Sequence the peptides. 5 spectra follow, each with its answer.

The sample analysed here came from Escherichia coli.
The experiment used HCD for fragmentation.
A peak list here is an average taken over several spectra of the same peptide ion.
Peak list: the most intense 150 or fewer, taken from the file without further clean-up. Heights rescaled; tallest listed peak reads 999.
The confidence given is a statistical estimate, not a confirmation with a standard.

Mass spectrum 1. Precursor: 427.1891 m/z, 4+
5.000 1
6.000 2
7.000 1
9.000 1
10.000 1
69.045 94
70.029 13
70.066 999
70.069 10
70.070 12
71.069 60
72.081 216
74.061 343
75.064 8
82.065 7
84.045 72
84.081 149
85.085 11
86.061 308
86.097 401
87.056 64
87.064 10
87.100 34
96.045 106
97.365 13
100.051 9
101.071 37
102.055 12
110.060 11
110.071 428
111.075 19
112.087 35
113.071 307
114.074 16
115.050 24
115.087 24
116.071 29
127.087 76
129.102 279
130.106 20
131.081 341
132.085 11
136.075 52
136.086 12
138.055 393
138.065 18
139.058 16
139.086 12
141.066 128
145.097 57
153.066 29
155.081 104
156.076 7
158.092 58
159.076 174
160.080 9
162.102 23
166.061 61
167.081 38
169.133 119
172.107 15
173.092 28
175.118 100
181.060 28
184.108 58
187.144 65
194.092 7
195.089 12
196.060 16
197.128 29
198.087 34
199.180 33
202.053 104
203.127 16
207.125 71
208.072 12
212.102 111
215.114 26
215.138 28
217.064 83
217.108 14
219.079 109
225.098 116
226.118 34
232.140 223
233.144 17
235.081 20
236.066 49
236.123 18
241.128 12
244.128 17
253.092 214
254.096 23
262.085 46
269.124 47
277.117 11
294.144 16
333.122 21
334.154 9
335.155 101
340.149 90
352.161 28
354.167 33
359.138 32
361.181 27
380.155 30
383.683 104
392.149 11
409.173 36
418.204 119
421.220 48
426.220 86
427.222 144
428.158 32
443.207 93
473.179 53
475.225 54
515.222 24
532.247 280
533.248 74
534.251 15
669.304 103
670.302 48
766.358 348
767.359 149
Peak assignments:
y1 +R: 175.12
y2 +G: 232.14
y3 +E: 361.18
y4 +G: 418.20
y5 +G: 475.23
y6 +G: 532.25
y7 +H: 669.30
y7++: 335.16
y8 +P: 766.36
y8++: 383.68
y10+++ +DH: 340.15
b2 +GT: 159.08
y1-NH3: 158.09
y2-NH3: 215.11
y6-NH3: 515.22
y9-H2O++: 443.21
b2-H2O: 141.07
b3-H2O: 212.10
b4-H2O: 359.14
a2: 131.08
internal-GG-CO: 87.06
internal-GG: 115.05
internal-TA-CO: 145.10
internal-TA-H2O: 155.08
internal-PV-CO: 169.13
internal-TA: 173.09
internal-HG: 195.09
internal-PV: 197.13
internal-AM[Oxidation]: 219.08
internal-DH-CO: 225.10
internal-DH: 253.09
internal-VDH: 352.16
immonium P: 70.07
immonium V: 72.08
immonium T: 74.06
immonium E-H2O: 84.05
immonium E: 102.06
immonium H: 110.07
immonium R-NH3: 112.09
immonium P M+1: 71.07
immonium T M+1: 75.06
immonium H M+1: 111.08
a2 M+1: 132.09
b2 M+1: 160.08
y2 M+1: 233.14
internal-DH M+1: 254.10
y6 M+1: 533.25
y6 M+2: 534.25
y7 M+1: 670.30
y8 M+1: 767.36
Proposed sequence: GTAM[Oxidation]N[Deamidated]PVDHPHGGGEGR 99%
Mods: oxidation on M4 and deamidation on N5; Source protein: Large ribosomal subunit protein uL2 (rplB, P60422)

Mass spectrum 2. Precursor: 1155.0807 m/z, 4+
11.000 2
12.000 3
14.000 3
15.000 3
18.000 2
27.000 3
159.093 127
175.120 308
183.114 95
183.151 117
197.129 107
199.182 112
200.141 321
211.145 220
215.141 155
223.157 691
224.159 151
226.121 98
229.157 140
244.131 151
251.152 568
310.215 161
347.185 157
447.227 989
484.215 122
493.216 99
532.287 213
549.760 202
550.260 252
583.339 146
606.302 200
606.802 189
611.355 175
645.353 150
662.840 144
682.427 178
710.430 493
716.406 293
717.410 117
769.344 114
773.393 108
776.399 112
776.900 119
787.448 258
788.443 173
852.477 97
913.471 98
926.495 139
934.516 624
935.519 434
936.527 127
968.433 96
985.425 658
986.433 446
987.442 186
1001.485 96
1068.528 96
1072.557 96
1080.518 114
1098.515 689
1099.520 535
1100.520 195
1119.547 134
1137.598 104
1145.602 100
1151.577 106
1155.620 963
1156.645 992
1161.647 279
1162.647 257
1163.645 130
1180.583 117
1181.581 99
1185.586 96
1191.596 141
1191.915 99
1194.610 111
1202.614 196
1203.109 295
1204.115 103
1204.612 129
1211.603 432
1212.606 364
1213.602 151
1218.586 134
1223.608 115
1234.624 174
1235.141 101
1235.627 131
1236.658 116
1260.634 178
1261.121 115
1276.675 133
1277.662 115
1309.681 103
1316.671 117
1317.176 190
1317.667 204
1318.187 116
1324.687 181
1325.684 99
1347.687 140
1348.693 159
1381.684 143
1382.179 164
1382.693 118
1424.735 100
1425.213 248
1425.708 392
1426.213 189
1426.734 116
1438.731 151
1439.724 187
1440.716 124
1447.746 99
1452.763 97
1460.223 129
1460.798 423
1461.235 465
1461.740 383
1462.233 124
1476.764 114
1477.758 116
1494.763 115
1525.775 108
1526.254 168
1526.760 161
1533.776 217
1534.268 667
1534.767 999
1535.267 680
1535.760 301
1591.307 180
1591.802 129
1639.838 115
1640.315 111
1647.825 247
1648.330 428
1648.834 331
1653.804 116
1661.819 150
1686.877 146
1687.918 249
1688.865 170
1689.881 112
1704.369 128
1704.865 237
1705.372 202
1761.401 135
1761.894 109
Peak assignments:
y1 +R: 175.12
y5: 532.29
y7 +AI: 716.41
y8 +A: 787.45
y9 +F: 934.52
y11 +NI: 1161.65
y12 +D: 1276.68
y13 +A: 1347.69
y14 +E: 1476.76
y16 +PL: 1686.88
y20++: 1145.60
y21++ +N: 1202.61
y23++ +LD: 1316.67
y25++ +SE: 1424.74
y26++ +A: 1460.22
y27++ +F: 1533.78
b2 +HI: 251.15
b7: 769.34
b9 +SE: 985.43
b9++: 493.22
b10 +I: 1098.52
b10++: 549.76
b11 +L: 1211.60
b11++: 606.30
b12 +L: 1324.69
b12++: 662.84
b13 +N: 1438.73
b14++ +I: 776.40
b33+++: 1277.66
b3-H2O: 347.19
b5-NH3: 550.26
b9-H2O++: 484.22
b10-H2O: 1080.52
a2: 223.16
internal-PL-CO: 183.15
internal-PL: 211.15
internal-AAT-H2O: 226.12
internal-AAT: 244.13
a2 M+1: 224.16
b11++ M+1: 606.80
y7 M+1: 717.41
b14++ M+1: 776.90
y8 M+1: 788.44
y9 M+1: 935.52
y9 M+2: 936.53
b9 M+1: 986.43
b9 M+2: 987.44
b10 M+1: 1099.52
b10 M+2: 1100.52
y11 M+1: 1162.65
y11 M+2: 1163.65
y21++ M+1: 1203.11
b11 M+1: 1212.61
b11 M+2: 1213.60
y23++ M+1: 1317.18
y23++ M+2: 1317.67
y23++ M+3: 1318.19
b12 M+1: 1325.68
y13 M+1: 1348.69
b13 M+1: 1439.72
b13 M+2: 1440.72
y14 M+1: 1477.76
y27++ M+1: 1534.27
y27++ M+2: 1534.77
y27++ M+3: 1535.27
Proposed sequence: HINTTSDSEILLNIFASELDNFRHYPLEADNIFAAIAATNR 99%
Mods: none; Source protein: Amidophosphoribosyltransferase (purF, P0AG16)

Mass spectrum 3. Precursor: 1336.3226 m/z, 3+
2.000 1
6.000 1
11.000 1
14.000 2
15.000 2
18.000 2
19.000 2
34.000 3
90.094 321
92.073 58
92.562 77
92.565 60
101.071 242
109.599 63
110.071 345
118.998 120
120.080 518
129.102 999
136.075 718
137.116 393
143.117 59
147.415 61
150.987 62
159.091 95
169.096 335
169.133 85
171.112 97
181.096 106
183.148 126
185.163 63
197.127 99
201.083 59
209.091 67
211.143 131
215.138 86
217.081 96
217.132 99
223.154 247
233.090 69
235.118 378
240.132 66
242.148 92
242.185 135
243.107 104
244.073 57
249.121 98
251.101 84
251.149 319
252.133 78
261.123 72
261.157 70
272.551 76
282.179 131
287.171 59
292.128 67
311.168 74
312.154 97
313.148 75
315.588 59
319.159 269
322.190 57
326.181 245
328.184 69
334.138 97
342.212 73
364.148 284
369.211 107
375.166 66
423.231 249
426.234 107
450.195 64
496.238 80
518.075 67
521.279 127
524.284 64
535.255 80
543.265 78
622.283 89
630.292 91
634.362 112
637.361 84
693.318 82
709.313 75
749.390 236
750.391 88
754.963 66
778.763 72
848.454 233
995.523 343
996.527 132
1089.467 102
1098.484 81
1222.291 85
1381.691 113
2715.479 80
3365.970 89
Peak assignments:
y3 +HIG: 326.18
y4 +P: 423.23
y5 +T: 524.28
y6 +L: 637.36
b2 +HL: 251.15
b3 +A: 322.19
b6 +GAA: 521.28
b7 +I: 634.36
b8 +D: 749.39
b9 +V: 848.45
b10 +F: 995.52
y2-H2O: 171.11
b6-H2O++: 252.13
a2: 223.15
internal-LAG: 242.15
internal-IDV: 328.18
internal-PTEPA: 496.24
immonium H: 110.07
immonium F: 120.08
b8 M+1: 750.39
b10 M+1: 996.53
Proposed sequence: HLAGAAIDVFPTEPATNSDPFTSPLCEFDNVLLTPHIG 90%
Mods: none; Source protein: D-3-phosphoglycerate dehydrogenase (serA, P0A9T0)

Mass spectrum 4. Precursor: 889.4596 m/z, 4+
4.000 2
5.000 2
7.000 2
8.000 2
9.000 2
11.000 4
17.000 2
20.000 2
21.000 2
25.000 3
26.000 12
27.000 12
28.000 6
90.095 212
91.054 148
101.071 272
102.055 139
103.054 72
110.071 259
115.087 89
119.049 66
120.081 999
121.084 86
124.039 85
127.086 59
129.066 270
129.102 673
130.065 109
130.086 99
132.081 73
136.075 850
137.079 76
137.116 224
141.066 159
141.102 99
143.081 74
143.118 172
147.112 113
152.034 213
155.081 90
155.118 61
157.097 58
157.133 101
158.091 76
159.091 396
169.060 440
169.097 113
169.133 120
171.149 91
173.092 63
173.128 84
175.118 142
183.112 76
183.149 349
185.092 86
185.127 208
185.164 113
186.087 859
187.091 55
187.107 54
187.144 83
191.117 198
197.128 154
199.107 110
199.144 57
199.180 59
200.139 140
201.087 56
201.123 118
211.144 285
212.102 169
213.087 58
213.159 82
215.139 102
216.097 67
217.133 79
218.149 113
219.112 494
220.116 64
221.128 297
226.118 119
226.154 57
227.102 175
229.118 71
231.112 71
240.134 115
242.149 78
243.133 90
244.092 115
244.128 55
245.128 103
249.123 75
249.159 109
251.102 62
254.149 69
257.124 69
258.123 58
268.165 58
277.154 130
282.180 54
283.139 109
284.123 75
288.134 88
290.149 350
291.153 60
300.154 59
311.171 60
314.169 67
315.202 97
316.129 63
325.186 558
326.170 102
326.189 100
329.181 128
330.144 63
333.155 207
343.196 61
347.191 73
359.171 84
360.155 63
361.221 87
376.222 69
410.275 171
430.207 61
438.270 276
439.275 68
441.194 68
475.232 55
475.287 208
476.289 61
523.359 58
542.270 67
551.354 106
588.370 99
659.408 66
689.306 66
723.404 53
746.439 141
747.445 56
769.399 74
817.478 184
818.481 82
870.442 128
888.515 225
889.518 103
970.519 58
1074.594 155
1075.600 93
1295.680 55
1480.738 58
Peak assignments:
y1 +K: 147.11
y2 +A: 218.15
y3 +E: 347.19
y4 +K: 475.29
y5 +I: 588.37
y6 +A: 659.41
y7 +S: 746.44
y8 +A: 817.48
y10 +WA: 1074.59
y14: 1480.74
b2 +GQ: 186.09
b3 +F: 333.16
b5 +AA: 475.23
y1-H2O: 129.10
y1-NH3: 130.09
y2-H2O: 200.14
y2-NH3: 201.12
y3-H2O: 329.18
b2-NH3: 169.06
b3-NH3: 316.13
a2: 158.09
internal-AAV: 242.15
internal-DAG: 244.09
internal-AVP: 268.17
internal-FAA: 290.15
internal-PLN: 325.19
internal-ASAI: 343.20
internal-PLNI: 438.27
internal-PLNIL: 551.35
immonium Q: 101.07
immonium E: 102.06
immonium F: 120.08
immonium Y: 136.08
immonium W: 159.09
immonium F M+1: 121.08
immonium Y M+1: 137.08
b2 M+1: 187.09
internal-FAA M+1: 291.15
internal-PLN M+1: 326.19
internal-PLNI M+1: 439.28
y4 M+1: 476.29
y7 M+1: 747.45
y8 M+1: 818.48
y10 M+1: 1075.60
Proposed sequence: GQFAAVPLNILGDKTTADYVDAGYWAASAIKEAK 90%
Mods: none; Source protein: Phosphoserine aminotransferase (serC, P23721)

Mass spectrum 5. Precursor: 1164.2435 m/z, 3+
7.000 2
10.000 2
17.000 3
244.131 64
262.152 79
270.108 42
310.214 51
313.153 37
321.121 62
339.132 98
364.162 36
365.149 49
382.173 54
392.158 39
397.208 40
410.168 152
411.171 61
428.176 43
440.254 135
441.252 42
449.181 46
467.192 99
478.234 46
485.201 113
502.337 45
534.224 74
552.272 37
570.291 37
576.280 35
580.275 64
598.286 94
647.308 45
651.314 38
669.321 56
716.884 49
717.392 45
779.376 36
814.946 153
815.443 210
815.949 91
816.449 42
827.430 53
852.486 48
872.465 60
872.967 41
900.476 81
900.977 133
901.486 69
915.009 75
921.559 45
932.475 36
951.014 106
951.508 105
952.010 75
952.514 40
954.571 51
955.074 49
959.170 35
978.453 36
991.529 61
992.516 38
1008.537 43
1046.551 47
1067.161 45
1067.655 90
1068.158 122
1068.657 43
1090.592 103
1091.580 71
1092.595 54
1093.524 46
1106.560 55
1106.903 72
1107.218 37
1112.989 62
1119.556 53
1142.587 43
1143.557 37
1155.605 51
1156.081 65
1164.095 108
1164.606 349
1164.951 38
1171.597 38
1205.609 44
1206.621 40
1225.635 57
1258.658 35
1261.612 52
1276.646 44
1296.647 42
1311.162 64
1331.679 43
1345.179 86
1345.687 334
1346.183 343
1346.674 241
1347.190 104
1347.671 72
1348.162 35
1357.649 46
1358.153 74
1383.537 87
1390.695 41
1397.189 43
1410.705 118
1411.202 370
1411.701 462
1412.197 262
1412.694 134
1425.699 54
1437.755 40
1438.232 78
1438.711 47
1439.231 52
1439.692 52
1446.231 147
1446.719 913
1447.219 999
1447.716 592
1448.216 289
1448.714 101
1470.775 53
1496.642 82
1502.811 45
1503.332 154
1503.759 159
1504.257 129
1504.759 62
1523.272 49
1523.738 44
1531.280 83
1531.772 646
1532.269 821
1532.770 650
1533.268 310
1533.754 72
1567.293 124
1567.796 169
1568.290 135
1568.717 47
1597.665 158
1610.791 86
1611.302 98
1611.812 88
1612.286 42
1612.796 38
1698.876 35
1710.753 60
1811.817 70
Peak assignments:
y4: 502.34
y9: 991.53
y10 +V: 1090.59
y11 +D: 1205.61
y12 +A: 1276.65
y13++ +R: 716.88
y15++ +PV: 814.95
y16++ +N[Deamidated]: 872.47
y17++ +G: 900.98
b4: 313.15
b23++: 1143.56
y12-H2O: 1258.66
y13++ M+1: 717.39
y15++ M+1: 815.44
y15++ M+2: 815.95
y15++ M+3: 816.45
y16++ M+1: 872.97
y17++ M+1: 901.49
y9 M+1: 992.52
y10 M+1: 1091.58
y10 M+2: 1092.60
y11 M+1: 1206.62
Proposed sequence: GPSAGIAMC[Carbamidomethyl]TALVSC[Carbamidomethyl]LTGN[Deamidated]PVRADVAMTGEITLR 90%
Mods: carbamidomethylation on C9, carbamidomethylation on C15 and deamidation on N19; Source protein: Lon protease (lon, P0A9M0)